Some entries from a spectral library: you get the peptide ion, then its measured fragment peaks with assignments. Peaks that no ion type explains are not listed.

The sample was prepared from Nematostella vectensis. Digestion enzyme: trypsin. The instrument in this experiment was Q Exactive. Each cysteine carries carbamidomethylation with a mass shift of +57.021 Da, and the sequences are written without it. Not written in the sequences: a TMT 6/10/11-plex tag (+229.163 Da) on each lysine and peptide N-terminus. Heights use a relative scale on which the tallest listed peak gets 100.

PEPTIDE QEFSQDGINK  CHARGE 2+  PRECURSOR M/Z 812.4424
120.081	5	imm F
230.170	100	intact tag
330.233	11	a1
358.228	19	b1
376.275	34	y1
459.276	7	a2
487.271	23	b2
490.318	21	y2
606.346	6	a3
634.338	11	b3
660.422	45	y4
721.365	9	b4
775.449	10	y5
849.431	7	b5
903.512	5	y6
964.454	37	b6
990.539	10	y7
1021.475	10	b7
1106.571	5	a8
1134.562	8	b8
1137.610	10	y8
1248.605	7	b9
1266.646	8	y9
Chance of being right: 0.99

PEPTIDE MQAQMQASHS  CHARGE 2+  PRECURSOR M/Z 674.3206
101.071	11	imm Q
104.053	13	imm M
110.071	100	imm H
200.103	4	int. QA
225.098	41	y2-18
230.170	15	intact tag
243.108	33	y2
260.105	5	int. QM
278.124	1	int. ASH-18
296.135	2	int. ASH
312.130	6	y3-18
330.140	10	y3
333.215	4	a1
361.210	9	b1
383.167	2	y4-18
461.273	2	a2
489.268	16	b2
511.226	1	y5-18
532.310	3	a3
560.305	15	b3
660.281	2	y6
660.368	7	a4
688.363	49	b4
791.408	5	a5
819.403	27	b5
919.468	6	a6
930.439	2	b6-17
947.462	27	b6
990.504	3	a7
1001.472	2	b7-17
1018.500	20	b7
1077.536	5	a8
1087.521	10	b8-18
1105.531	15	b8
1242.591	1	b9
Chance of being right: 0.99